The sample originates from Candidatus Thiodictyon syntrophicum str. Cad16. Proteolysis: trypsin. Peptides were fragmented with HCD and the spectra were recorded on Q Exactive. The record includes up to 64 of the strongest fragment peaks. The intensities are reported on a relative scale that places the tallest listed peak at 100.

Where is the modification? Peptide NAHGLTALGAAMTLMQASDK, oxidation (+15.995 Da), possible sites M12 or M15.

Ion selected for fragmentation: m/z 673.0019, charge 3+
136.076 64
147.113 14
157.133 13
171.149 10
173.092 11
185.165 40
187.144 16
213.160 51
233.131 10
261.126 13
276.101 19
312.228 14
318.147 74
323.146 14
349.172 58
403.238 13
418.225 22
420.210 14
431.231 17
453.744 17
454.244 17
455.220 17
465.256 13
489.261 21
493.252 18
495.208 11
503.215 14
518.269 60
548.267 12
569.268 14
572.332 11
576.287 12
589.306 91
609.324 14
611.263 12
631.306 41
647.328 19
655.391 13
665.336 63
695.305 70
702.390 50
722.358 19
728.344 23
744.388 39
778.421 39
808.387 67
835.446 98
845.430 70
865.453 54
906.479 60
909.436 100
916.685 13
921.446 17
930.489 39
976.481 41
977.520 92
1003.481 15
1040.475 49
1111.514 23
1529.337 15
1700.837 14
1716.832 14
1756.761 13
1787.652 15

The modification must be on M15, not on M12, to fit y6+ at 695.305, y7+ at 808.387 and y8+ at 909.436. The modification resides on M15; written in full, NAHGLTALGAAMTLM[+15.9949]QASDK.

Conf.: 99%
Fragment annotation: 909.436 y8+, 835.446 b9+, 977.520 b11+, 695.305 y6+, 808.387 y7+, 665.336 b7+, 906.479 b10+, 349.172 y3+, 1040.475 y9+, 976.481 y9-CH4SO+, 631.306 y6-CH4SO+, 778.421 b8+, 744.388 y7-CH4SO+, 1111.514 y10+, 418.225 b9++, 489.261 b11++, 276.101 M[+15.9949]Q internal, 647.328 b7-H2O+, 493.252 b5+, 455.220 y8++, 454.244 b10++ M+1, 453.744 b10++, 323.146 b3+, 420.210 y4+, 147.113 y1+, 465.256 a5+, 261.126 LM[+15.9949] internal, 548.267 y5+, 576.287 b6-H2O+, 173.092 TA internal, 233.131 LM[+15.9949]-CO internal
Probable co-eluting peptide: VLVVGNPANTNAYIAGNTAR [z=3] - 213.160 b2+, 312.228 b3+, 518.269 y5+, 589.306 y6+, 702.390 y7+, 865.453 y8+